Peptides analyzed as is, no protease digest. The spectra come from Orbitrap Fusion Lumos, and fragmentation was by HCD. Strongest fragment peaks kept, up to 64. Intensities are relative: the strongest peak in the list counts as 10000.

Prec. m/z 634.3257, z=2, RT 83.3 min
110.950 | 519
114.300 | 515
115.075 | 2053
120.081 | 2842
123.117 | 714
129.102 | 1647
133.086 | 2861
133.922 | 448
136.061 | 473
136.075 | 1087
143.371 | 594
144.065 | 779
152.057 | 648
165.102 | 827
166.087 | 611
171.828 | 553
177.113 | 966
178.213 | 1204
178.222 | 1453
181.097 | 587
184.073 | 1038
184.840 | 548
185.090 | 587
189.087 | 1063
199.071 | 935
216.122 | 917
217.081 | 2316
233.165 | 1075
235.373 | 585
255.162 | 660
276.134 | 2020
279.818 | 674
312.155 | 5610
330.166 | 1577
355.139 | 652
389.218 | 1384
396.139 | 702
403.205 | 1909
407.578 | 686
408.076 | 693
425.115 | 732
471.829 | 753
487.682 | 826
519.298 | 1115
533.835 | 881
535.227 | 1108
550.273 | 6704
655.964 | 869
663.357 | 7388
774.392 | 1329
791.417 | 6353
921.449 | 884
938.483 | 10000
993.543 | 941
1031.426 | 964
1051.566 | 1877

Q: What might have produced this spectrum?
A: DTIFQIFNNR
Assignment confidence: confident

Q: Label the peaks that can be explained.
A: 403.21: y3 +NNR | 550.27: y4 +F | 663.36: y5 +I | 791.42: y6 +Q | 938.48: y7 +F | 1051.57: y8 +I | 217.08: b2 +DT | 330.17: b3 +I | 774.39: y6-NH3 | 921.45: y7-NH3 | 199.07: b2-H2O | 312.16: b3-H2O | 189.09: a2 | 276.13: internal FQ | 389.22: internal IFQ | 120.08: imm. F

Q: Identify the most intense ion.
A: The peak at m/z 938.483 is assigned to y7, which represents the last 7 residues (FQIFNNR), charge 1+.

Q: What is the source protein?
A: Caspase-4 (CASP4, P49662), residues 232 to 241; it is shared, with other genes numbering 1.

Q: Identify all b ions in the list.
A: b2 and b3.